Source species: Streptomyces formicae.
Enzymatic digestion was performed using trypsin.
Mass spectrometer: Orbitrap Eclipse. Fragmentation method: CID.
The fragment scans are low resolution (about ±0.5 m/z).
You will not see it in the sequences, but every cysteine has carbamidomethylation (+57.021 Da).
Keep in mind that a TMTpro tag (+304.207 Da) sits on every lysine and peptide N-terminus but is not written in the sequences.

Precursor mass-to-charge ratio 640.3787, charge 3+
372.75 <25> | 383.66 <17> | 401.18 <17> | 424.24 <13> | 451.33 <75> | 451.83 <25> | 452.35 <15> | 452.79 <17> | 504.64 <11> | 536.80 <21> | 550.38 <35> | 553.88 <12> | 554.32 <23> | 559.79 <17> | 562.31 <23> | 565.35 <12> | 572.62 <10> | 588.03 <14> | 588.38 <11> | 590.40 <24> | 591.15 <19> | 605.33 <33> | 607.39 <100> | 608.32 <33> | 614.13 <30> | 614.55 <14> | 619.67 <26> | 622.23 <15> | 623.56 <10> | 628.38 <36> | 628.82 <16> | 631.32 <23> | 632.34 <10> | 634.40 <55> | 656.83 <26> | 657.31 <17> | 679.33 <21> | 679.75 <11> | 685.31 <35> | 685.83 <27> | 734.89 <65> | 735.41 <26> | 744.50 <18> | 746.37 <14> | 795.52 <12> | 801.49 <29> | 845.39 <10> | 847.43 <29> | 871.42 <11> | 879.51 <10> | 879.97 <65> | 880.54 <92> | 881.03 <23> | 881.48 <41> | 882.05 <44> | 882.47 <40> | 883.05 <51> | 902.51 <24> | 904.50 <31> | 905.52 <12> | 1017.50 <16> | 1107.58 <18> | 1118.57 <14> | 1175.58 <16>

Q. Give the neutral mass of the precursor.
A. First m/z − 1.00728, then × 3: 1918.114 Da.

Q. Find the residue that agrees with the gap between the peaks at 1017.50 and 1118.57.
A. Gap 101.07: threonine (T), residue mass 101.05.

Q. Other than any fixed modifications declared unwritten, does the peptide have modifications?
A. Nope.

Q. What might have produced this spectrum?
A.
1. AADTLAGLTGHGVK - 99%

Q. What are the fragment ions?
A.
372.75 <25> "y4++" | 383.66 <17> "n/a" | 401.18 <17> "n/a" | 424.24 <13> "n/a" | 451.33 <75> "y1" | 451.83 <25> "y6++" | 452.35 <15> "n/a" | 452.79 <17> "n/a" | 504.64 <11> "n/a" | 536.80 <21> "y8++" | 550.38 <35> "y2" | 553.88 <12> "n/a" | 554.32 <23> "n/a" | 559.79 <17> "b9++" | 562.31 <23> "b3" | 565.35 <12> "n/a" | 572.62 <10> "y9++" | 588.03 <14> "n/a" | 588.38 <11> "b10++" | 590.40 <24> "y3-NH3" | 591.15 <19> "n/a" | 605.33 <33> "n/a" | 607.39 <100> "y3" | 608.32 <33> "y3 isotope" | 614.13 <30> "n/a" | 614.55 <14> "n/a" | 619.67 <26> "n/a" | 622.23 <15> "n/a" | 623.56 <10> "n/a" | 628.38 <36> "n/a" | 628.82 <16> "y10++" | 631.32 <23> "n/a" | 632.34 <10> "n/a" | 634.40 <55> "parent-H2O+++" | 656.83 <26> "b11++" | 657.31 <17> "n/a" | 679.33 <21> "y11++" | 679.75 <11> "n/a" | 685.31 <35> "b12++" | 685.83 <27> "n/a" | 734.89 <65> "b13++" | 735.41 <26> "n/a" | 744.50 <18> "y4" | 746.37 <14> "n/a" | 795.52 <12> "n/a" | 801.49 <29> "y5" | 845.39 <10> "n/a" | 847.43 <29> "b6" | 871.42 <11> "n/a" | 879.51 <10> "n/a" | 879.97 <65> "n/a" | 880.54 <92> "n/a" | 881.03 <23> "n/a" | 881.48 <41> "n/a" | 882.05 <44> "n/a" | 882.47 <40> "n/a" | 883.05 <51> "n/a" | 902.51 <24> "y6" | 904.50 <31> "b7" | 905.52 <12> "b7 isotope" | 1017.50 <16> "b8" | 1107.58 <18> "n/a" | 1118.57 <14> "b9" | 1175.58 <16> "b10"

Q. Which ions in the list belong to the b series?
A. b3, b6, b7, b8, b9, b10, b11, b12 and b13.